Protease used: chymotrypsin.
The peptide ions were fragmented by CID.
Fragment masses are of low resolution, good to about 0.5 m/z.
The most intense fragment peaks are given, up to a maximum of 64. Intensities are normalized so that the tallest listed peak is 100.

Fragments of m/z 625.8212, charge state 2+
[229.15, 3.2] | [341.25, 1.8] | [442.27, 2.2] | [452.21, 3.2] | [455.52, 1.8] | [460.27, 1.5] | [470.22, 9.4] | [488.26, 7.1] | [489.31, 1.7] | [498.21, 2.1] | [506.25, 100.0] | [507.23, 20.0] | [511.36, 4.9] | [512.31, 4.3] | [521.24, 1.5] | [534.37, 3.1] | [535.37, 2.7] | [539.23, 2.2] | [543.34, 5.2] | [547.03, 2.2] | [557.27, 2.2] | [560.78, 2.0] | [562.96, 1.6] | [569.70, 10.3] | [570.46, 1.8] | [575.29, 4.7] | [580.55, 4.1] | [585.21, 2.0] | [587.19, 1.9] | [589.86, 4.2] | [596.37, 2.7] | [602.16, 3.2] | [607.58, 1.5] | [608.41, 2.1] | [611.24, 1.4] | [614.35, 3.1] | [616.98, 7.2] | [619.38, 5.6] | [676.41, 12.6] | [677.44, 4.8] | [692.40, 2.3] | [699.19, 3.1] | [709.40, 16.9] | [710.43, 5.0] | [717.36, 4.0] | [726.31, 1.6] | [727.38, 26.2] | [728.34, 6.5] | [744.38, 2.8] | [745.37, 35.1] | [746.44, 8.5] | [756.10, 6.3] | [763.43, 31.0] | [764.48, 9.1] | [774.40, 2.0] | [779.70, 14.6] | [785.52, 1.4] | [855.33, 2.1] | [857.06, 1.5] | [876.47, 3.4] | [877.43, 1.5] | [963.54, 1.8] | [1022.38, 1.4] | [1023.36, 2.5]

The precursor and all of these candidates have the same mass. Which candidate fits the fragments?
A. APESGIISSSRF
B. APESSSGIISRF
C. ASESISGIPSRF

Candidate C: ASESISGIPSRF.

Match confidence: very strong, 99%
Peak annotations:
470.22 → b5-H2O
506.25 → y4
507.23 → y4 iso1
557.27 → b6-H2O
575.29 → b6
614.35 → b7-H2O
616.98 → precursor-H2O(2+)
619.38 → y5
676.41 → y6
677.44 → y6 iso1
717.36 → a8
727.38 → b8-H2O
728.34 → b8-H2O iso1
745.37 → b8
763.43 → y7
764.48 → y7 iso1
876.47 → y8
877.43 → y8 iso1